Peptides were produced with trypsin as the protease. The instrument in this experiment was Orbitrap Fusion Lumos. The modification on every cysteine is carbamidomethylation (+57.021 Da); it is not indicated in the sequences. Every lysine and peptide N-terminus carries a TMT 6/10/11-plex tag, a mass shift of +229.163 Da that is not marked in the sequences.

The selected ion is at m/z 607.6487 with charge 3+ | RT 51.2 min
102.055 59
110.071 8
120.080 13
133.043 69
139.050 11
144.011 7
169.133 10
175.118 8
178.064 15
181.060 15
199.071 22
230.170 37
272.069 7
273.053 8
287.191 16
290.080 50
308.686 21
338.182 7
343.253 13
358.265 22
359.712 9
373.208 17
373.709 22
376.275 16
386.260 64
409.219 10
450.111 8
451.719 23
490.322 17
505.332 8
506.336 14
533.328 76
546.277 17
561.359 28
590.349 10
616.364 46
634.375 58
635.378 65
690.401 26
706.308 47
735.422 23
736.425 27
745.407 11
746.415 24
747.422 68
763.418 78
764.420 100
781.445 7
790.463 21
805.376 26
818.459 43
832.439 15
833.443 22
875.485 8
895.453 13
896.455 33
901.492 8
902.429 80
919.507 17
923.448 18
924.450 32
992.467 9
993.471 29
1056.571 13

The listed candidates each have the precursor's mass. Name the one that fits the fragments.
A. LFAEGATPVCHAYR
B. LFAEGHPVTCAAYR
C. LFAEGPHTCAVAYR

Choice A (LFAEGATPVCHAYR). b and y ions with a match: 15 for A, 8 for B and 8 for C.

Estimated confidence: 0.99
Annotated peaks:
102.055 → imm. E
110.071 → imm. H
120.080 → imm. F
133.043 → imm. C(cam)
175.118 → y1
230.170 → whole tag
338.182 → y2
343.253 → b1
409.219 → y3
451.719 → y7(2+)
490.322 → b2
546.277 → y4
561.359 → b3
690.401 → b4
706.308 → y5
747.422 → b5
790.463 → a6
805.376 → y6
818.459 → b6
901.492 → b7-18
902.429 → y7
919.507 → b7